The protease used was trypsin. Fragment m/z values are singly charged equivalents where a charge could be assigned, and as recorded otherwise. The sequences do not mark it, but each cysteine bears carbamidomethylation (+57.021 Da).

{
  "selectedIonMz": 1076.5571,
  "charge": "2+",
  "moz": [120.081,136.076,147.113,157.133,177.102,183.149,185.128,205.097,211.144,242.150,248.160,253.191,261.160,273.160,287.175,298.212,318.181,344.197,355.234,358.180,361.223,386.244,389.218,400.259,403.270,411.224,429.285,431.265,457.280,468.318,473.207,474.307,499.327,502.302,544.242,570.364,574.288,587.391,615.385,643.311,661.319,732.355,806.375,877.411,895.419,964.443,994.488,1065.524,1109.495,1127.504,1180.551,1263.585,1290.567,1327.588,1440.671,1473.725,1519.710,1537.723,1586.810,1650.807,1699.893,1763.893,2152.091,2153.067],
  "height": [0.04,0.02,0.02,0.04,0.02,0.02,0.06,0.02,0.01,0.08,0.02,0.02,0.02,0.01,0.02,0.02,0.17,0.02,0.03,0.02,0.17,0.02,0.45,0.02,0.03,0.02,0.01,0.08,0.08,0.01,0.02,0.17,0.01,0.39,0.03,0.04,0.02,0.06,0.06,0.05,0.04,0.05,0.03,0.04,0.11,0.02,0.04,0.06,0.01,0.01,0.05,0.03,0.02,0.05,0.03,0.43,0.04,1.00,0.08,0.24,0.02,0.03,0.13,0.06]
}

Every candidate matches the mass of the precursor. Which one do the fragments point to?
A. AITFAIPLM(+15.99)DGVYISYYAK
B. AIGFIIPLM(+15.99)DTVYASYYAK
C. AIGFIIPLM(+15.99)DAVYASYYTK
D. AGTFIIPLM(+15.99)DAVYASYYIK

The answer is AIGFIIPLM(+15.99)DAVYASYYTK, option C.

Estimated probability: 99%
Interpreted peaks: 1537.723 y13 | 389.218 b4 | 1473.725 y13-CH4SO | 502.302 b5 | 1650.807 y14 | 361.223 a4 | 474.307 a5 | 318.181 IGF internal | 2152.091 prec | 895.419 y7 | 242.150 b3 | 1586.810 y14-CH4SO | 431.265 IGFI internal | 587.391 a6 | 1065.524 y9 | 615.385 b6 | 185.128 b2 | 1327.588 y11 | 643.311 y5-H2O | 732.355 y6 | 1180.551 y10 | 661.319 y5 | 994.488 y8 | 157.133 a2 | 877.411 y7-H2O | 120.081 imm(F) | 1519.710 y13-H2O | 544.242 PLM(+15.99)DA internal | 1763.893 y15 | 1440.671 y12 | 1263.585 y11-CH4SO | 358.180 PLM(+15.99) internal | 411.224 y3 | 261.160 FI internal | 248.160 y2 | 1699.893 y15-CH4SO | 177.102 GF-CO internal | 183.149 IP-CO internal | 136.076 imm(Y) | 473.207 PLM(+15.99)D internal | 205.097 GF internal | 147.113 y1 | 574.288 y4 | 211.144 IP internal